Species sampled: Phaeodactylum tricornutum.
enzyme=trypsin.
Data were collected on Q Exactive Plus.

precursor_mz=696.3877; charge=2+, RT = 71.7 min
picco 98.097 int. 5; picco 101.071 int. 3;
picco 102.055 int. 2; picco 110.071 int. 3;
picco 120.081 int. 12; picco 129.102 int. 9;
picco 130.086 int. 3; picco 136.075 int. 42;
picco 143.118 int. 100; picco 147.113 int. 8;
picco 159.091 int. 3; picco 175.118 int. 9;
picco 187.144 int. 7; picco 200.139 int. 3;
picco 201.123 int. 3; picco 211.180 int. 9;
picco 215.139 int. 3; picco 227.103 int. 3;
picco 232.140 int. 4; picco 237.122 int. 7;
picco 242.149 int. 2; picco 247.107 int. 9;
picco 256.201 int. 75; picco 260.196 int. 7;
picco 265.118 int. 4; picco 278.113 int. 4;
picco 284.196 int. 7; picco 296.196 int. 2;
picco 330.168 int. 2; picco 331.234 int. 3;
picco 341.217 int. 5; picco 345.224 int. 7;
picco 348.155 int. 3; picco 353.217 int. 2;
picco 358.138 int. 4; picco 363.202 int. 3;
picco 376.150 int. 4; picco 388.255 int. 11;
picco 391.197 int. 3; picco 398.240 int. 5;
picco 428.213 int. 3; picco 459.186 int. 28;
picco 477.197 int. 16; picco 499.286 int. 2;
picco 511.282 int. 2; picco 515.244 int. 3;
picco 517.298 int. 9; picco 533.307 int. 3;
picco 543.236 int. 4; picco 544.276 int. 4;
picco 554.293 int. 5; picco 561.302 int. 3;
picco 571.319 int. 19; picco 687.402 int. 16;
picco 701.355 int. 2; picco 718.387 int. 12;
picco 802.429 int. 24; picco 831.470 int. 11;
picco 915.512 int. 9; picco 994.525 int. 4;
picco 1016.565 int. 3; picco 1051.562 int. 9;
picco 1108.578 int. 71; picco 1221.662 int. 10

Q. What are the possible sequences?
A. (+57.02)-LIGGYLFPEIGR
Estimated probability: 85%

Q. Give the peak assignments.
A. 102.055 (Imm-E); 120.081 (Imm-F); 136.075 (Imm-Y); 143.118 (a1); 175.118 (y1); 227.103 (int(PE)); 232.140 (y2); 256.201 (a2); 278.113 (int(GGY)); 284.196 (b2); 341.217 (b3); 345.224 (y3); 391.197 (int(IGGY)); 398.240 (b4); 533.307 (a5); 554.293 (y5-NH3); 561.302 (b5); 571.319 (y5); 701.355 (y6-NH3); 718.387 (y6); 831.470 (y7); 1051.562 (y9); 1108.578 (y10); 1221.662 (y11)

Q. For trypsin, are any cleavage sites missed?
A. It has none.